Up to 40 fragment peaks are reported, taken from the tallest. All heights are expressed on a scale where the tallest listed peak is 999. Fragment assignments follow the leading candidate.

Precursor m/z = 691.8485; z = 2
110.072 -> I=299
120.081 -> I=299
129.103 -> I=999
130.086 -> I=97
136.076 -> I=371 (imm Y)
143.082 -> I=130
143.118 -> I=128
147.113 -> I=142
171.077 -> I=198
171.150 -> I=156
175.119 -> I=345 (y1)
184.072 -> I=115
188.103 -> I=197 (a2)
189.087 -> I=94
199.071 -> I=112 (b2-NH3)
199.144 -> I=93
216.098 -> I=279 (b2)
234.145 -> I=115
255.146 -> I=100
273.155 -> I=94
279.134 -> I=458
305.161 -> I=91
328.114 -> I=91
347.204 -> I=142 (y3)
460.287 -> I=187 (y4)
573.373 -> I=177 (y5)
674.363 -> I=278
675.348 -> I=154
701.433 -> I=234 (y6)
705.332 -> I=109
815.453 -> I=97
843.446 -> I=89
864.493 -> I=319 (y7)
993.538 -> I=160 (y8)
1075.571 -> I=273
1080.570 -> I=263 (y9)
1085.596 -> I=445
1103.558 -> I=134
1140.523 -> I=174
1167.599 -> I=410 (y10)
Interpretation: NTSSEYQILTAR
Probability: 0.99
Theoretical neutral mass: 1381.6838 Da | Mass error: -0.9 ppm | Explained intensity: 37% | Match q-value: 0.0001 | From protein: High affinity immunoglobulin gamma Fc receptor I (FCGR1A, P12314) | Location: 240-251 | Organism: Homo sapiens | Measured neutral mass: 1381.682 Da | Order taken from the database: N1-T2, T10-A11

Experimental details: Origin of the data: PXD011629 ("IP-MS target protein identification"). Experimental condition: material: SDS-PAGE gel band of immunoprecipitate; treatment: immunoprecipitation with monoclonal antibody; extract: antibody pull-down, in-gel digest. Protein cleavage by trypsin. Peptide fragmentation: HCD.